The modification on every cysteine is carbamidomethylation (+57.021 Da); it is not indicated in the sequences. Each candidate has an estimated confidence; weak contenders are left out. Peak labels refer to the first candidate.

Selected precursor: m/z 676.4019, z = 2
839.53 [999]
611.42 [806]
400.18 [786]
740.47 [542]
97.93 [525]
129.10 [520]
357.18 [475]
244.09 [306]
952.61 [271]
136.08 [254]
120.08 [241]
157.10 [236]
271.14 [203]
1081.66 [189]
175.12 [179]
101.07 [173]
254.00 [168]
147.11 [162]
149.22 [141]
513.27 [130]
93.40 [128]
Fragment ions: y1 = 175.12, y5 = 611.42, y6 = 740.47, y7 = 839.53, y8 = 952.61, y9 = 1081.66, b1 = 157.10, b2 = 271.14, b3 = 400.18, b4 = 513.27, a1 = 129.10, internal NE = 244.09, internal NEL = 357.18
Possible peptides:
  (carb)-LNELVEPLLIR	probable
Modifications: carbamylation on the N-terminus | Elemental formula: C61H106N16O18 | Monoisotopic mass: 1350.7871 Da | Precursor mass error: +1.6 ppm | Backbone bonds with an ion: 7 of 10 | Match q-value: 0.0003

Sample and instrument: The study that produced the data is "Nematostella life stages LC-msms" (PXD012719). The biological source of the sample is Nematostella vectensis. Protease for the digest: trypsin. The instrument in this experiment was Q Exactive; ions were fragmented by HCD.